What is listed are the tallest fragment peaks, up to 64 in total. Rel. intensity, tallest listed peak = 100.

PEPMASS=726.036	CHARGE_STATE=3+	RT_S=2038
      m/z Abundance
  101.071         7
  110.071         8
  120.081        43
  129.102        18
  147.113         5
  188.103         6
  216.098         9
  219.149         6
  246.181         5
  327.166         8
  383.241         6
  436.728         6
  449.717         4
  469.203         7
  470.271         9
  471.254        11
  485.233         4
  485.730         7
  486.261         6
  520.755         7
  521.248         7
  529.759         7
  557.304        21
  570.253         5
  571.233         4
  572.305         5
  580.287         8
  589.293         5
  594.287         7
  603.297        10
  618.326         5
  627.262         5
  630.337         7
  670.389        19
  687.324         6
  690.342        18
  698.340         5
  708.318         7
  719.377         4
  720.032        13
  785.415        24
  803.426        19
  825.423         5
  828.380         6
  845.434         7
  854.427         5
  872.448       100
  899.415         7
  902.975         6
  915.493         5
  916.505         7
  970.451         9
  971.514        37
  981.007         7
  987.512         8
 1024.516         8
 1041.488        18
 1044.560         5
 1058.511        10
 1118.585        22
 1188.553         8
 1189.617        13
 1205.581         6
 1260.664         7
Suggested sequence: QSGVDTKEAAAFVSDISSHVK (prob. 0.99)
Chemical formula: C93H150N26O34
Calculated monoisotopic mass: 2175.0808 Da
Intensity explained: 79%
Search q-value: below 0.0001
Observed mass: 2175.086 Da
Order not fixed by the main ion series: G3-D5, T6-A9
Annotation: 101.071 [a1], 110.071 [imm(H)], 120.081 [imm(F)], 129.102 [y1-H2O], 147.113 [y1], 188.103 [a2], 216.098 [b2], 246.181 [y2], 383.241 [y3], 436.728 [y8^2], 449.717 [b9-H2O^2], 469.203 [b5-H2O], 470.271 [y4], 485.233 [b10-H2O^2], 485.730 [b10-NH3^2], 486.261 [y9^2], 520.755 [b11-H2O^2], 521.248 [b11-NH3^2], 529.759 [b11^2], 557.304 [y5], 570.253 [b6-H2O], 571.233 [b6-NH3], 594.287 [b12-H2O^2], 603.297 [b12^2], 670.389 [y6], 698.340 [b7-H2O], 720.032 [parent-H2O^3], 785.415 [y7], 828.380 [b8-NH3], 845.434 [y16^2], 854.427 [y8-H2O], 872.448 [y8], 899.415 [b9-NH3], 970.451 [b10-NH3], 971.514 [y9], 981.007 [y19^2], 1024.516 [y20^2], 1041.488 [b11-NH3], 1058.511 [b11], 1118.585 [y10], 1188.553 [b12-NH3], 1189.617 [y11], 1205.581 [b12], 1260.664 [y12]

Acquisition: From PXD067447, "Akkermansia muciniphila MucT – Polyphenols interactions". Taxon: Akkermansia muciniphila ATCC BAA-835. The sample: strain: MucT (ATCC BAA-835); material: cells; medium: basal medium; treatment: vehicle control; time: 21 h. Protein cleavage by trypsin. Setup: Orbitrap Exploris 480, HCD.